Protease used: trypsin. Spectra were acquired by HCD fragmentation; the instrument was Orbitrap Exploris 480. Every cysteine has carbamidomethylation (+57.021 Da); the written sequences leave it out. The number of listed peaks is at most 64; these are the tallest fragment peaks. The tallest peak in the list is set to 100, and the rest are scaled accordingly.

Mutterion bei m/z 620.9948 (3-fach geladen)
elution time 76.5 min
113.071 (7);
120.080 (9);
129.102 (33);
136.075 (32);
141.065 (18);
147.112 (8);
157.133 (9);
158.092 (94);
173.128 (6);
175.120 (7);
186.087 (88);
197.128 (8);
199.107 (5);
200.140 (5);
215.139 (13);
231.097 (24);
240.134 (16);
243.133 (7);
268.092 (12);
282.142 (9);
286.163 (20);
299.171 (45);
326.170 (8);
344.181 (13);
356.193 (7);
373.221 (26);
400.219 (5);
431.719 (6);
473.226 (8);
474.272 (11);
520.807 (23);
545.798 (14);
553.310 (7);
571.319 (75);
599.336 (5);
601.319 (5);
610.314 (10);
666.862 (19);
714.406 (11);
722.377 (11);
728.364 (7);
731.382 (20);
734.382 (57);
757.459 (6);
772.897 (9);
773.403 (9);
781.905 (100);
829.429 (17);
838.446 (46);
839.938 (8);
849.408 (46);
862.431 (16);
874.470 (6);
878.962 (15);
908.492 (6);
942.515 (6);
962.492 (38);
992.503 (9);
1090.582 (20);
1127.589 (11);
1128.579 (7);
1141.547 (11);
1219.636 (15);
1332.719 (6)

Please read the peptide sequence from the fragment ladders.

The precursor at m/z 620.9948 with charge 3+ has a neutral mass of 1859.963 Da.

From the C-terminus, the y series, with water plus one proton (19.018) as its origin:
y1 175.120: +156.102 = R
y3 373.221: +198.101 = a gap that may be P + T (this step gives no order)
y4 474.272: +101.051 = T
y5 571.319: +97.047 = P
y6 734.382: +163.063 = Y
y7 849.408: +115.026 = D
y8 962.492: +113.084 = L/I
y9 1090.582: +128.090 = K
y10 1219.636: +129.054 = E
y11 1332.719: +113.083 = L/I
Last y -> MH+ (whole peptide): 528.25 = a gap of unknown composition

b fragments, read from the N-terminus, starting with one proton (1.007):
b2 186.087: +185.080 = a gap that may be A + N, or G + Q (this step gives no order)
b3 299.171: +113.084 = L/I
b4 400.219: +101.048 = T
b? 1127.589: +727.370 = a gap of unknown composition

Across the two ladders, b 400.219 to the complement of y 1332.719: 129.04 = E

What the steps support is <gap 185.080>LTELEKLDYPT<gap 198.101>R; they leave the rest open. L = Leu or Ile.

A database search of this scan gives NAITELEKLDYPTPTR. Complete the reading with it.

The gap of 185.080 is NA, calculated 185.080.
The gap of 198.101 is PT, calculated 198.100.
Total: 1859.963 Da calculated, 1859.963 Da from the precursor.

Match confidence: secure, 99%
Labelled peaks: 136.075 (imm Y), 158.092 (a2), 175.120 (y1), 186.087 (b2), 197.128 (internal IT-H2O), 199.107 (internal PT), 215.139 (internal IT), 231.097 (internal TE), 243.133 (internal EL), 282.142 (b3-NH3), 286.163 (y5++), 299.171 (b3), 326.170 (internal ITE-H2O), 344.181 (internal ITE), 356.193 (y3-NH3), 373.221 (y3), 400.219 (b4), 473.226 (internal TELE), 474.272 (y4), 545.798 (y9++), 553.310 (y5-H2O), 571.319 (y5), 601.319 (y10-H2O++), 610.314 (y10++), 666.862 (y11++), 722.377 (y12-H2O++), 731.382 (y12++), 734.382 (y6), 772.897 (y13-H2O++), 773.403 (y13-H2O++ iso1), 781.905 (y13++), 838.446 (y14++), 849.408 (y7), 962.492 (y8), 1090.582 (y9), 1127.589 (b10), 1219.636 (y10), 1332.719 (y11)